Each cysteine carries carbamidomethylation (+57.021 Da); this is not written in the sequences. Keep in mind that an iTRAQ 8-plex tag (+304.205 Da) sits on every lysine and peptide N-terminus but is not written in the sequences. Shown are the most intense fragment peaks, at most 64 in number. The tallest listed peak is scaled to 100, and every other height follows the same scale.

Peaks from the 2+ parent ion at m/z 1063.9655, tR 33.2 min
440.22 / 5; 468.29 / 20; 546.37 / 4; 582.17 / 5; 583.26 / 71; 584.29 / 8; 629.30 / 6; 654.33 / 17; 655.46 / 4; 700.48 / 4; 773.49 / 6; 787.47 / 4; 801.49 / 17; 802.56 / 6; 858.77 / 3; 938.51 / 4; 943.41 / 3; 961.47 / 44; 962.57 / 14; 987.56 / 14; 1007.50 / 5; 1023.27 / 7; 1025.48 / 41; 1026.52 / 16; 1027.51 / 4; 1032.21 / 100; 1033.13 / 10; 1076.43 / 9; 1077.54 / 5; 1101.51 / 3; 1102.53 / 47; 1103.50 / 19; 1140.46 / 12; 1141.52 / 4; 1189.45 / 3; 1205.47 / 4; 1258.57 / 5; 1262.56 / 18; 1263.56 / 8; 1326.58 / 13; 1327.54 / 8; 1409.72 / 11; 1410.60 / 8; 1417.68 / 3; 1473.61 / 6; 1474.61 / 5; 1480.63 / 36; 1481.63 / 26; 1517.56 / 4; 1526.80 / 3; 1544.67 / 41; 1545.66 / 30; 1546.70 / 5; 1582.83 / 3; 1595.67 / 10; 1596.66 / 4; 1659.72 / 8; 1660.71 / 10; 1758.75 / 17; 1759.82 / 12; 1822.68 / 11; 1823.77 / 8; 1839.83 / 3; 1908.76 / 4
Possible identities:
1) YDAFGEDSSSAM(+15.99)GAENR (confident, 99%)
Mods: oxidation on M12; Error: -0.0 ppm; Intensity explained: 52%; Bond coverage: 8 of 16; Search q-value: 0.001; Protein match: Nucleolar protein 58 (Nop58, Q9QZ86); Residues: 372-388; Observed mass: 2125.916 Da
Fragment annotation: 440.22 a1, 468.29 b1, 546.37 y5, 583.26 b2, 584.29 b2 iso1, 654.33 b3, 655.46 b3 iso1, 773.49 a4, 801.49 b4, 802.56 b4 iso1, 938.51 y9, 987.56 b6, 1007.50 y10-H2O, 1025.48 y10, 1026.52 y10 iso1, 1102.53 b7, 1103.50 b7 iso1, 1140.46 y11, 1141.52 y11 iso1, 1189.45 b8, 1258.57 b9-H2O, 1326.58 y13, 1327.54 y13 iso1, 1417.68 b11-NH3, 1473.61 y14, 1474.61 y14 iso1, 1544.67 y15, 1545.66 y15 iso1, 1659.72 y16, 1660.71 y16 iso1

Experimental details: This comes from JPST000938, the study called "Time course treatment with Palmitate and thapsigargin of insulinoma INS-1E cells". This sample is of Rattus rattus origin. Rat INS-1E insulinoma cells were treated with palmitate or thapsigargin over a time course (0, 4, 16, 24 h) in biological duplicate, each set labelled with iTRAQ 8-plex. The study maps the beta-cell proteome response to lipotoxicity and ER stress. Proteolysis was carried out with trypsin. Mass spectrometer LTQ Orbitrap Velos, fragmentation CID. Fragment masses are of low resolution, good to about 0.5 m/z.